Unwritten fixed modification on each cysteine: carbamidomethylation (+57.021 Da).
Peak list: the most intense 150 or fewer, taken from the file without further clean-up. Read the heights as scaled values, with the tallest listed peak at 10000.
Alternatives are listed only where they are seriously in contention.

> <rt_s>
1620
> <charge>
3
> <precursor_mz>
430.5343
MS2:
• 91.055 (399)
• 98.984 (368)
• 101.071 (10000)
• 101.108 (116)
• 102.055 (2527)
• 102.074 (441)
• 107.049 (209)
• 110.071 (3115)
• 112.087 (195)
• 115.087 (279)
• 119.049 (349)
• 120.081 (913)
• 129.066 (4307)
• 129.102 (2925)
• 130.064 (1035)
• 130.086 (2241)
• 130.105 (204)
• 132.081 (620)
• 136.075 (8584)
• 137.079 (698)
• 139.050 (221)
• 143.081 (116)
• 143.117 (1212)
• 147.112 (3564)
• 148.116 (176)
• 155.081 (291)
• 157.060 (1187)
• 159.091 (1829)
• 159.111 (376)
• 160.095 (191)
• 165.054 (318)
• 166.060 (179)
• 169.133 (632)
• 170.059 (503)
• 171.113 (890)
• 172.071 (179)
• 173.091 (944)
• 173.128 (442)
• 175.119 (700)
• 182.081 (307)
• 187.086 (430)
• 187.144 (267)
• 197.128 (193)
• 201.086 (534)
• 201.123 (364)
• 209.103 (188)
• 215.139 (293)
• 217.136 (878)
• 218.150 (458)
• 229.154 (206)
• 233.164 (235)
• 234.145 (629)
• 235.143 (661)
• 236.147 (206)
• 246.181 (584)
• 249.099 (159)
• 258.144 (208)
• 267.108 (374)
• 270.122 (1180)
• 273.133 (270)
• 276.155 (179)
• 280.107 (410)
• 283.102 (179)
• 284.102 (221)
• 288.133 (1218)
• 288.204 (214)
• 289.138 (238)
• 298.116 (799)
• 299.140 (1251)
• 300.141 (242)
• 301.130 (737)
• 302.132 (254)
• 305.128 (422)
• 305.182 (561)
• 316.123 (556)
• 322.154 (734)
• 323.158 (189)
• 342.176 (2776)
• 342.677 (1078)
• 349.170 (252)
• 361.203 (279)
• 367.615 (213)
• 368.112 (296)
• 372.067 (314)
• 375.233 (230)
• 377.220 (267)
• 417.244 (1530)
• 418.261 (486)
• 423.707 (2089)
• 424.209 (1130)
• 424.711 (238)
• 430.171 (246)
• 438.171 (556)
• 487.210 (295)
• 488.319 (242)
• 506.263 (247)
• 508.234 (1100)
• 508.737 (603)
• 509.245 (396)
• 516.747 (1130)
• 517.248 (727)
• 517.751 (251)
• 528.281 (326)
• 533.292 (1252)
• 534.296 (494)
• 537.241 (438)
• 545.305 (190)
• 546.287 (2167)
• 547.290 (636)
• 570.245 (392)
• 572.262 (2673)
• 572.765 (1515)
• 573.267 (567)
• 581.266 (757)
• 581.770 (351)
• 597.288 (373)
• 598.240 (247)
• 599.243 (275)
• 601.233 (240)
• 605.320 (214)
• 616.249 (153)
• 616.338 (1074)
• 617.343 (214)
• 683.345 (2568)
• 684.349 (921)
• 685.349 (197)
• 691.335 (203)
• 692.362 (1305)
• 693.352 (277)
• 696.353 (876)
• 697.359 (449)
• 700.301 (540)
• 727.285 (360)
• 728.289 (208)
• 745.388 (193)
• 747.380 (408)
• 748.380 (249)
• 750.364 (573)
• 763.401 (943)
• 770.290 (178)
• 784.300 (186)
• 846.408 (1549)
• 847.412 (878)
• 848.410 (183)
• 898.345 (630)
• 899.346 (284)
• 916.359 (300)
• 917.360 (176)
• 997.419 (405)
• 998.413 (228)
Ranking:
#1 GAEWYHEGNVK - firm
Modified residues: none | Elemental formula: C58H80N16O18 | Theoretical neutral mass: 1288.5836 Da | Measured neutral mass: 1288.581 Da
Assigned peaks: 147.112: y1, 246.181: y2, 417.244: y4, 546.287: y5, 683.345: y6, 342.176: y6++, 846.408: y7, 423.707: y7++, 516.747: y8++, 581.266: y9++, 129.066: b2, 129.102: y1-H2O, 130.086: y1-NH3, 229.154: y2-NH3, 528.281: y5-H2O, 508.234: y8-NH3++, 572.262: y9-H2O++, 101.071: a2, 172.071: GN internal, 173.091: AE-CO internal, 201.086: AE internal, 249.099: HE-H2O internal, 267.108: HE internal, 273.133: YH-CO internal, 301.130: YH internal, 430.171: YHE internal, 438.171: HEGN internal, 487.210: WYH internal, 616.249: EWYH internal, 101.108: imm(K), 102.055: imm(E), 110.071: imm(H), 136.075: imm(Y), 159.091: imm(W), 102.074: a2 isotope, 130.105: y1-H2O isotope, 137.079: imm(Y) isotope, 148.116: y1 isotope, 160.095: imm(W) isotope, 302.132: YH internal isotope, 342.677: y6++ isotope, 424.209: y7++ isotope, 424.711: y7++ 2nd isotope, 508.737: y8-NH3++ isotope, 517.248: y8++ isotope, 517.751: y8++ 2nd isotope, 547.290: y5 isotope, 572.765: y9-H2O++ isotope, 573.267: y9-H2O++ 2nd isotope, 581.770: y9++ isotope, 684.349: y6 isotope, 685.349: y6 2nd isotope, 847.412: y7 isotope, 848.410: y7 2nd isotope

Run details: Taxon: Homo sapiens. Recorded for this sample: strain: K562; treatment: none (nuclear proteome); extract: nuclear extract, FASP digest; method: label-free, SAX fractionation; fraction: SAX pH 6. The fragmentation method was HCD.